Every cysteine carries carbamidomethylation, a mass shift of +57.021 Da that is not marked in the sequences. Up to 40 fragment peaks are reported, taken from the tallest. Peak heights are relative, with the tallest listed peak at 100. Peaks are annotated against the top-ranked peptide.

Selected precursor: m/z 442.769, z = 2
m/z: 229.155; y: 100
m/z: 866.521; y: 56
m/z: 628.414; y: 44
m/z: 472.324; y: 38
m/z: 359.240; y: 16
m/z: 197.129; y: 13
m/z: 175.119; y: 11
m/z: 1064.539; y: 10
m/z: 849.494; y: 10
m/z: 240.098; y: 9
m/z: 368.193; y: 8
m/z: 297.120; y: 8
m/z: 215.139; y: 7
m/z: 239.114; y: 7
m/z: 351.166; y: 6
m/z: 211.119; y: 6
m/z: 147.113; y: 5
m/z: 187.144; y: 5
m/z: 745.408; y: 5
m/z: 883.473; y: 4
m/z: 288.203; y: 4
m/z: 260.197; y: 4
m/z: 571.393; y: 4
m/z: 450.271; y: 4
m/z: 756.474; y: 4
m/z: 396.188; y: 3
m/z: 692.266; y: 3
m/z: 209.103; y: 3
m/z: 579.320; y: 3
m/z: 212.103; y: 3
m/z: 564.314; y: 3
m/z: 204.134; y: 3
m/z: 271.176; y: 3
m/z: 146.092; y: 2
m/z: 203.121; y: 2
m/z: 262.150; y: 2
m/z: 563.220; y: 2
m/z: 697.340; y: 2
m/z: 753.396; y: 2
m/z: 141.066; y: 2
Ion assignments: [(175.119, "y1"), (288.203, "y2"), (359.240, "y3"), (472.324, "y4"), (571.393, "y5"), (628.414, "y6"), (756.474, "y7"), (271.176, "y2-17"), (239.114, "b2-18"), (240.098, "b2-17"), (297.120, "b3-17"), (396.188, "b4-17"), (579.320, "b6-18")]
Putative IDs: {"QQGVLALR": "99%"}
Formula: C38H69N13O11 | Calculated monoisotopic mass: 883.5240 Da | Explained intensity: 36% | Source protein: Methionine--tRNA ligase, cytoplasmic (Mars1, Q68FL6) | Organism: Mus musculus | Precursor neutral mass: 883.523 Da

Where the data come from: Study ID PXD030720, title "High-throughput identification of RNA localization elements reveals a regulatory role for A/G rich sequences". Biological source: Mus musculus. Sample conditions: material: RNA pull-down eluate from differentiated neuronal cell lysate; extract: desthiobiotinylated RNA affinity purification. Proteins were cut into peptides with trypsin. Acquisition was done on Q Exactive HF. Fragment m/z values are singly charged equivalents where a charge could be assigned, and as recorded otherwise.